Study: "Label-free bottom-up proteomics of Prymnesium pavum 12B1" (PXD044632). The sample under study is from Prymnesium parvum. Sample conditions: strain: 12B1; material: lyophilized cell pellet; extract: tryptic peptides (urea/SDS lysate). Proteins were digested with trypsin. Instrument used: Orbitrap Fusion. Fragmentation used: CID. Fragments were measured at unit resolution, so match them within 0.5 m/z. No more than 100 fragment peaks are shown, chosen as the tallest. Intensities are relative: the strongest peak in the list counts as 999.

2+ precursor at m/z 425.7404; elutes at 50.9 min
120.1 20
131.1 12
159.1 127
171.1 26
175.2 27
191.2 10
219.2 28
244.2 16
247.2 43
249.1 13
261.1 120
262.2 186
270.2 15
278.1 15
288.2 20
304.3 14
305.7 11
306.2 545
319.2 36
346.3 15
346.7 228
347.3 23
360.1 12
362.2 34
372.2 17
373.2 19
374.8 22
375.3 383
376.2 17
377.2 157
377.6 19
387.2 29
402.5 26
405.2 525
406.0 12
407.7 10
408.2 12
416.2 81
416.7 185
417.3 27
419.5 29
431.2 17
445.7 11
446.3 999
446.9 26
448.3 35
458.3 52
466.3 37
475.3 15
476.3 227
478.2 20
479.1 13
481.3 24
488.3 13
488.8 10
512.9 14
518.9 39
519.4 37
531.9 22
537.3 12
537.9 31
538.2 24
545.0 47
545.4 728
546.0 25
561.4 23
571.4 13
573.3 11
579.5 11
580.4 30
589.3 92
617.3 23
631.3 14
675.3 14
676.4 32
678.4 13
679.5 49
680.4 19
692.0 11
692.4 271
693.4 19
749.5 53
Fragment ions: 175.2 = y1; 262.2 = y2; 375.3 = y3; 446.3 = y4; 545.4 = y5; 692.4 = y6; 346.7 = y6++; 749.5 = y7; 159.1 = b2; 306.2 = b3; 405.2 = b4; 476.3 = b5; 589.3 = b6; 676.4 = b7; 288.2 = b3-H2O; 387.2 = b4-H2O; 458.3 = b5-H2O; 377.2 = a4; 448.3 = a5; 561.4 = a6; 416.7 = precursor-H2O++; 120.1 = Imm-F; 376.2 = y3 isotope; 693.4 = y6 isotope
Putative IDs:
1) TGFVAISR (0.99)
Modifications: none
Mass error: -5.4 ppm
Intensity explained: 79%
Species: Prymnesium parvum
Order not shown by the fragments: none